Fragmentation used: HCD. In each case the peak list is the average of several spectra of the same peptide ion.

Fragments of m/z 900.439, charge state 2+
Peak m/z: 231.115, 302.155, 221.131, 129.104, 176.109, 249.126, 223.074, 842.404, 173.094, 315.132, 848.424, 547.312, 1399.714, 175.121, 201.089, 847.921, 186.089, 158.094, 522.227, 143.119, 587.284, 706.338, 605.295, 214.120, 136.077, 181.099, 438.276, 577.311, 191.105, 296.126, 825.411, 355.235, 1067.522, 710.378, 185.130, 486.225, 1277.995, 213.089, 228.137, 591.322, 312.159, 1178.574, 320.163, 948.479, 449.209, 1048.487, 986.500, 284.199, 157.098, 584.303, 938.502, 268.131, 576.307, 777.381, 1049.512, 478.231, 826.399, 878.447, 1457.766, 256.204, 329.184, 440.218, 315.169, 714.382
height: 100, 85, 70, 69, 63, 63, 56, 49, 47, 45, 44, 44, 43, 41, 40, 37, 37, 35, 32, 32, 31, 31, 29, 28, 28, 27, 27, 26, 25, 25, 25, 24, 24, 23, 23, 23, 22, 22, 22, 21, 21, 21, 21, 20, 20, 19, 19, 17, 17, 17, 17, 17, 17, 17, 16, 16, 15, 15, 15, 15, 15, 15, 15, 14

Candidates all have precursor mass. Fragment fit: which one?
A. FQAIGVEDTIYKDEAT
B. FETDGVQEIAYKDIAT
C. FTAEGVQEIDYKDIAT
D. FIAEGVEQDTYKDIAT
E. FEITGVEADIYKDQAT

Best fit: C

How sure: 99%
Matched peaks: immonium Y = 136.077, y2-H2O = 173.094, y2 = 191.105, a2 = 221.131, b2-H2O = 231.115, b2 = 249.126, b3-H2O = 302.155, b3 = 320.163, b4 = 449.209, int. QEID = 486.225, int. DYKD = 522.227, y5 = 547.312, a6 = 577.311, b6-H2O = 587.284, b6 = 605.295, y6 = 710.378, y7 = 825.411, y8 = 938.502, y9-H2O = 1049.512, y9 = 1067.522, y10-NH3 = 1178.574